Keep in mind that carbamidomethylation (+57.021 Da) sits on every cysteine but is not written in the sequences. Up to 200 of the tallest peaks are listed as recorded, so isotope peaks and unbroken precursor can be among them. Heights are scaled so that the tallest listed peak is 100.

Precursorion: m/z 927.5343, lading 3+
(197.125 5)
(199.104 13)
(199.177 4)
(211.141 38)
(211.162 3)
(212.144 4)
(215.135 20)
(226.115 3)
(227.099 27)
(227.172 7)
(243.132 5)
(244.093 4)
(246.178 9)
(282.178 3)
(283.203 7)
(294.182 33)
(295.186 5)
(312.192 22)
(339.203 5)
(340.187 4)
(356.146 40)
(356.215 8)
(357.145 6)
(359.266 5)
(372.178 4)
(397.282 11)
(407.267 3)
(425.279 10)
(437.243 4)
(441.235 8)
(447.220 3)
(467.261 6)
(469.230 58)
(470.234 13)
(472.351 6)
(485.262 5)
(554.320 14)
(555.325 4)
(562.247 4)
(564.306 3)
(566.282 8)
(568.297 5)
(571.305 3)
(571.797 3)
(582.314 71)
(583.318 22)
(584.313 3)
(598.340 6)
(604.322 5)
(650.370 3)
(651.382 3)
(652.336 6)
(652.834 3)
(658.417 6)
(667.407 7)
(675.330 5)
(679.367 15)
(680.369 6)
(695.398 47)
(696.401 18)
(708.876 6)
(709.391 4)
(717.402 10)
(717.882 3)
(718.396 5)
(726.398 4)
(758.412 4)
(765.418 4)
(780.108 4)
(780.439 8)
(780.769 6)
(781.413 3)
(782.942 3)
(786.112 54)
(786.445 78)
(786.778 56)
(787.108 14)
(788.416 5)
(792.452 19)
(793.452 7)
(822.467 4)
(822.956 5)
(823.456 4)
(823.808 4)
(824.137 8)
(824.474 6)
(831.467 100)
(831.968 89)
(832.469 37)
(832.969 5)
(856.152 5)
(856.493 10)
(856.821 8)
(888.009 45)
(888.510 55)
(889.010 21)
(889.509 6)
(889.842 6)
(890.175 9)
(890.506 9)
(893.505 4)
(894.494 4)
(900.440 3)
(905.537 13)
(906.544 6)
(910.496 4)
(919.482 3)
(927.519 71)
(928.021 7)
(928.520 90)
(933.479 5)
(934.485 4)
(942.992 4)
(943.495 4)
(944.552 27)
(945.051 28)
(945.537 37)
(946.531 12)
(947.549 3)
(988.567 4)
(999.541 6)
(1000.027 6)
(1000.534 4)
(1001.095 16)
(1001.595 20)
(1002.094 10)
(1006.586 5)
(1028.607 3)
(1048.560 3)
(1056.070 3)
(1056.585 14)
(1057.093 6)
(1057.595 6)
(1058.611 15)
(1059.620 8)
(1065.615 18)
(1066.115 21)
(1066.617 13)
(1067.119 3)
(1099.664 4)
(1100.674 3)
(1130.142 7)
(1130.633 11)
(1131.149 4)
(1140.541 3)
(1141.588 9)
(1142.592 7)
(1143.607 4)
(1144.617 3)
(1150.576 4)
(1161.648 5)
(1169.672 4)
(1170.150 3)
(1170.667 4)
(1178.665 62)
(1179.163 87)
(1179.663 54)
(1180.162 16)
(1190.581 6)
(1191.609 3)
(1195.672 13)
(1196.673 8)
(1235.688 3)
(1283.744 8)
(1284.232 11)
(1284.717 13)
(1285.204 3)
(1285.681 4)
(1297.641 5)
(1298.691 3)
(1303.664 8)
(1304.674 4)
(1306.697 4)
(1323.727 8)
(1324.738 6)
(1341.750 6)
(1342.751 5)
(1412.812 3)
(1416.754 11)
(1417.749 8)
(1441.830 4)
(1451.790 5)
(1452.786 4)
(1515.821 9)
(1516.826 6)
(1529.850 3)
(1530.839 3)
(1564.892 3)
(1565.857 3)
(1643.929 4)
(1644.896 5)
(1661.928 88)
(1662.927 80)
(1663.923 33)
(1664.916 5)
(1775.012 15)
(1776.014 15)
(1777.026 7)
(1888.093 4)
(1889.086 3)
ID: ITPLPEELIIPLQQHLGTEGELLVK
ID confidence: 99%
Modified residues: none; Elemental formula: C128H214N30O38; Monoisotopic mass: 2779.5735 Da; Precursor error: +2.7 ppm; Cleavages seen: 20 of 24; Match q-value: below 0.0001; Source protein: Ion-translocating oxidoreductase complex subunit C (rsxC, A0A6L9JG64); Protein's organism: Photorhabdus laumondii; Neutral mass: 2779.581 Da; Residues whose order the peaks leave open: T18-E19, G20-E21, L23-K25
Peak annotations:
ion	m/z
internal TP	199.104
internal LI-CO	199.177
internal PL	211.141
internal PL isotope	212.144
internal EL-CO	215.135
internal PE	227.099
internal LI	227.172
internal EL	243.132
b3-H2O	294.182
b3-H2O isotope	295.186
b3	312.192
internal PLQ	339.203
internal LPE	340.187
internal PEE	356.146
internal ELI	356.215
internal PEE isotope	357.145
y3	359.266
internal EEL	372.178
a4	397.282
b4-H2O	407.267
b4	425.279
internal PLPE	437.243
internal PLQQ	467.261
internal LPEE	469.230
internal LPEE isotope	470.234
y4	472.351
internal EELI	485.262
internal PLPEE	566.282
internal PEELI	582.314
internal PEELI isotope	583.318
internal PEELI 2nd isotope	584.313
y11++	598.340
internal PLQQH	604.322
y6	658.417
internal PLPEEL	679.367
internal PLPEEL isotope	680.369
internal PEELII	695.398
internal PEELII isotope	696.401
internal PLQQHL	717.402
y13-NH3++	717.882
y13-NH3++ isotope	718.396
y13++	726.398
y14++	782.942
y15-H2O++	822.467
y15-NH3++	822.956
y15-NH3++ isotope	823.456
y22+++	823.808
y22+++ isotope	824.137
y22+++ 2nd isotope	824.474
y15++	831.467
y15++ isotope	831.968
y15++ 2nd isotope	832.469
y15++ 3rd isotope	832.969
y23+++	856.152
y23+++ isotope	856.493
y23+++ 2nd isotope	856.821
y16++	888.009
y8	888.510
y8 isotope	889.509
y24+++	889.842
y24+++ isotope	890.175
y24+++ 2nd isotope	890.506
b8	893.505
b8 isotope	894.494
y17++	944.552
y17++ isotope	945.051
y9	945.537
y9 isotope	946.531
y9 2nd isotope	947.549
b9-H2O	988.567
y18++	1001.095
y18++ isotope	1001.595
y18++ 2nd isotope	1002.094
b9	1006.586
y10	1058.611
y10 isotope	1059.620
y19++	1065.615
y19++ isotope	1066.115
y19++ 2nd isotope	1066.617
y19++ 3rd isotope	1067.119
y20++	1130.142
y20++ isotope	1130.633
y20++ 2nd isotope	1131.149
y21-NH3++	1170.150
y21-NH3++ isotope	1170.667
y21++	1178.665
y21++ isotope	1179.163
y21++ 2nd isotope	1179.663
y21++ 3rd isotope	1180.162
y11	1195.672
y11 isotope	1196.673
y23++	1283.744
y23++ isotope	1284.232
y23++ 2nd isotope	1284.717
y23++ 3rd isotope	1285.204
y12-NH3	1306.697
y12	1323.727
y12 isotope	1324.738
y13	1451.790
y13 isotope	1452.786
y15-H2O	1643.929
y15-NH3	1644.896
y15	1661.928
y15 isotope	1662.927
y15 2nd isotope	1663.923
y15 3rd isotope	1664.916
y16	1775.012
y16 isotope	1776.014
y16 2nd isotope	1777.026
y17	1888.093
y17 isotope	1889.086

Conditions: Taxon: Photorhabdus laumondii. Digestion enzyme: trypsin. Spectra from Q Exactive.